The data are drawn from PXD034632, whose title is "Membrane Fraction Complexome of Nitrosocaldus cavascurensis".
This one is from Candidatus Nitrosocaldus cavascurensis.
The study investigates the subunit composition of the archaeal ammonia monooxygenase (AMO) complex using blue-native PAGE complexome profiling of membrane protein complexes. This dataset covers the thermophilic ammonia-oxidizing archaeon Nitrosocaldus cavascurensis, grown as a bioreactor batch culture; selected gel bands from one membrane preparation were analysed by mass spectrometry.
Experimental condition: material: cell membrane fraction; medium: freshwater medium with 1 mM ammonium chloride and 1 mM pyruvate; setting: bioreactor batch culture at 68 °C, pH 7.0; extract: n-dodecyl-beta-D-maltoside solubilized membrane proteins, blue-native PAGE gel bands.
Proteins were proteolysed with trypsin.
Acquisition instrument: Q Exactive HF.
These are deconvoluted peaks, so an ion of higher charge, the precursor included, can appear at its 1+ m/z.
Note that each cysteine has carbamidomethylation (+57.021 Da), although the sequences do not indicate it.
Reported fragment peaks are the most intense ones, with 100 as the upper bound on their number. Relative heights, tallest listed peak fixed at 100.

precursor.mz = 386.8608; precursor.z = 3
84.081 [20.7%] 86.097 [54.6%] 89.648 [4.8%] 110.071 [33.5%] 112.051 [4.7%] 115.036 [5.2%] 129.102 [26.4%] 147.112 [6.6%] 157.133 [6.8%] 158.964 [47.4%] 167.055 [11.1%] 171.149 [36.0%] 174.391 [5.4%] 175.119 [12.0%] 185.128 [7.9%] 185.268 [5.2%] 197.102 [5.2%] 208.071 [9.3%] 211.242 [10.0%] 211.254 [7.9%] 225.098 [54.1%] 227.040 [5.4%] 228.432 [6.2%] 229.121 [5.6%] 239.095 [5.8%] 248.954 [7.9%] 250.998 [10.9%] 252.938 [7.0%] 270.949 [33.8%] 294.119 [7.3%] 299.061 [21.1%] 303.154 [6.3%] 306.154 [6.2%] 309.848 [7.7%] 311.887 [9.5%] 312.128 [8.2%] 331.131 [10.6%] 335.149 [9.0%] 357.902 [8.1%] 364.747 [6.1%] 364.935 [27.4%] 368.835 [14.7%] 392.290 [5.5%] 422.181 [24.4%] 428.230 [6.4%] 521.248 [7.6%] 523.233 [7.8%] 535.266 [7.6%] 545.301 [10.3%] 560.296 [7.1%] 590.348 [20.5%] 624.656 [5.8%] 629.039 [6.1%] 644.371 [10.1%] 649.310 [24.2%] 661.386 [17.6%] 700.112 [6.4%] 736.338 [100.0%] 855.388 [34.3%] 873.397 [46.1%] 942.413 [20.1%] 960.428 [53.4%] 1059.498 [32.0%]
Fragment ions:
y1 +R: 175.119
y2 +C: 335.149
y3 +S: 422.181
y4 +I: 535.266
y5 +N: 649.310
y6 +S: 736.338
y7 +H: 873.397
y8 +S: 960.428
y9 +V: 1059.498
y7-H2O: 855.388
y8-H2O: 942.413
y9-H2O²⁺: 521.248
a2: 171.149
internal SH-CO: 197.102
internal SH: 225.098
internal SHS-H2O: 294.119
internal SHS: 312.128
L/I immonium: 86.097
H immonium: 110.071
Candidate: VVSHSNISCR 0.99
Modified residues: only the fixed ones
Molecular formula: C46H79N17O16S
Matched intensity: 54%
Source protein: Putative NAD-dependent alcohol dehydrogenase (adh, A0A2K5ANP1)
Observed mass: 1157.561 Da
Residues the ladder does not order: none